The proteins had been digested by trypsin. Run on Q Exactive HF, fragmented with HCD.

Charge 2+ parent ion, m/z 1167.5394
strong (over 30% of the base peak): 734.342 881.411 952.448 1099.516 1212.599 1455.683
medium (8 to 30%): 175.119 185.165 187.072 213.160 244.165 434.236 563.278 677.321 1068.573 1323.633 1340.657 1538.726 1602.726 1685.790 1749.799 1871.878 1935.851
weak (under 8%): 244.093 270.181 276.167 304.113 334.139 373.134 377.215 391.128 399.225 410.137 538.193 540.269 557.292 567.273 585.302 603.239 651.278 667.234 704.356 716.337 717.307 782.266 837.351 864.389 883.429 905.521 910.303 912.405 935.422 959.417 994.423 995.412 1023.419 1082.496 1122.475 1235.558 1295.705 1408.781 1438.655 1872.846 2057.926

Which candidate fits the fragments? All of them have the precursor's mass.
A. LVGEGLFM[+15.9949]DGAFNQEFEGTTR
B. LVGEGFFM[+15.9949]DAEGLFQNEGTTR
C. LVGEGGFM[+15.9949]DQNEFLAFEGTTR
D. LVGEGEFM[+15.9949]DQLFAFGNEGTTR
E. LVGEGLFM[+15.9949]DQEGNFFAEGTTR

Choose D, LVGEGEFM[+15.9949]DQLFAFGNEGTTR.

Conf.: 0.99
Ions assigned:
  1099.516 y10
  952.448 y9
  734.342 y7
  881.411 y8
  1212.599 y11
  1455.683 y13
  1340.657 y12
  434.236 y4
  1538.726 y14-CH4SO
  1685.790 y15-CH4SO
  185.165 a2
  1602.726 y14
  1749.799 y15
  563.278 y5
  677.321 y6
  1323.633 y12-NH3
  213.160 b2
  175.119 y1
  187.072 internal GE
  1935.851 y17
  244.093 internal DQ
  270.181 b3
  334.139 internal GEF
  410.137 internal FM[+15.9949]D
  276.167 y2
  1122.475 b10
  1082.496 y10-NH3
  935.422 y9-NH3
  1235.558 b11
  377.215 y3
  399.225 b4
  373.134 internal GEGE
  538.193 internal FM[+15.9949]DQ
  2057.926 y19-CH4SO
  864.389 y8-NH3
  959.417 y17-H2O++
  994.423 b9
  567.273 b6-H2O
  1438.655 y13-NH3
  716.337 y7-H2O
  391.128 internal M[+15.9949]DQ